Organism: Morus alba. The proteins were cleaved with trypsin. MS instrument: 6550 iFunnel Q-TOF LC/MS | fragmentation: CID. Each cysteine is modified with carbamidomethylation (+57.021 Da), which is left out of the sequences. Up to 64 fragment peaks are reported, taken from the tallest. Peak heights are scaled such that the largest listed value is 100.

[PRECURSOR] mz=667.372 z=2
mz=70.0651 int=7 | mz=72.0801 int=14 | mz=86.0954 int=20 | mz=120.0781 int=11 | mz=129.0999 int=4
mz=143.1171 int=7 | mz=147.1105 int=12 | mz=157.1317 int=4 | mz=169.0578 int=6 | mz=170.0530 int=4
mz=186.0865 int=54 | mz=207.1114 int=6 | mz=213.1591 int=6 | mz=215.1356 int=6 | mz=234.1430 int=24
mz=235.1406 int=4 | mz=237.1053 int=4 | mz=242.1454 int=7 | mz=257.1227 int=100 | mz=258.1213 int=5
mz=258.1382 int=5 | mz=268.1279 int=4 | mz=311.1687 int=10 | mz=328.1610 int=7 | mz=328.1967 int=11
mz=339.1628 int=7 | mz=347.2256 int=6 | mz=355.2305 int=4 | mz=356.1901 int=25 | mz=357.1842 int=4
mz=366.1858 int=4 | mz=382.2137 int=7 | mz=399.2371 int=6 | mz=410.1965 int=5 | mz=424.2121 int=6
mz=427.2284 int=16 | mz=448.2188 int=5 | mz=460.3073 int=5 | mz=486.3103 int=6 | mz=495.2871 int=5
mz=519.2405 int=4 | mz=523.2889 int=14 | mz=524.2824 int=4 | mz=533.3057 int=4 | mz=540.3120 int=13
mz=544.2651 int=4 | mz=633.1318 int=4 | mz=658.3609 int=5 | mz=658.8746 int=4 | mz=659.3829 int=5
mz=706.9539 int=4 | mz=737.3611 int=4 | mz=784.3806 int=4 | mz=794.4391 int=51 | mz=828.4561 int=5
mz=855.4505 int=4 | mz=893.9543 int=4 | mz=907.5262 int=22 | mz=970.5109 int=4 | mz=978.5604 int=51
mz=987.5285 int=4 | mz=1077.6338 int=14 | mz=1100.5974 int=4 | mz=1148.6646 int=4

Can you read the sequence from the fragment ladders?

Precursor: m/z 667.372; charge: 2+; neutral mass: 1332.729 Da.

y series, read from the C-terminus, beginning at water plus a proton (19.018):
y1 147.1105: +128.0927 = K
y2 234.1430: +87.0325 = S
y3 347.2256: +113.0826 = L/I
y4 460.3073: +113.0817 = L/I
y? 794.4391: +334.1318 = residues left unassigned
y? 907.5262: +113.0871 = L/I
y? 978.5604: +71.0342 = A
y? 1077.6338: +99.0734 = V
y? 1148.6646: +71.0308 = A
Delta mass, final y ion to intact peptide (MH+): 185.07 = maybe A + N, or G + Q; order not shown

From the N-terminus, the b series, with one proton (1.007) as its origin:
b2 186.0865: +185.0792 = maybe A + N, or G + Q; order not shown
b3 257.1227: +71.0362 = A
b4 356.1901: +99.0674 = V
b5 427.2284: +71.0383 = A
b6 540.3120: +113.0836 = L/I
b? 987.5285: +447.2165 = residues left unassigned
b? 1100.5974: +113.0689 = L/I
From the last b ion to the whole peptide (MH+ - H2O): 215.13 = maybe K + S; order not shown

Reading, N- to C-terminus: [185.0792]AVAL[334.1318]LLSK (unresolved stretches are given as masses). I and L are not distinguished.

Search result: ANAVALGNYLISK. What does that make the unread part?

Gap 185.0792 -> AN (185.080)
Gap 334.1318 -> GNY (334.128)
The peptide's calculated mass is 1332.740 Da.

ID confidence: 0.90
What each peak is: 72.0801 imm(V), 86.0954 imm(L/I), 147.1105 y1, 169.0578 b2-NH3, 186.0865 b2, 234.1430 y2, 257.1227 b3, 328.1967 a4, 339.1628 b4-NH3, 347.2256 y3, 355.2305 AVAL internal, 356.1901 b4, 410.1965 b5-NH3, 427.2284 b5, 448.2188 LGNY internal, 460.3073 y4, 523.2889 b6-NH3, 540.3120 b6, 658.3609 parent-H2O 2+, 658.8746 parent-NH3 2+, 794.4391 y7, 907.5262 y8, 970.5109 b10-NH3, 978.5604 y9, 987.5285 b10, 1077.6338 y10, 1100.5974 b11, 1148.6646 y11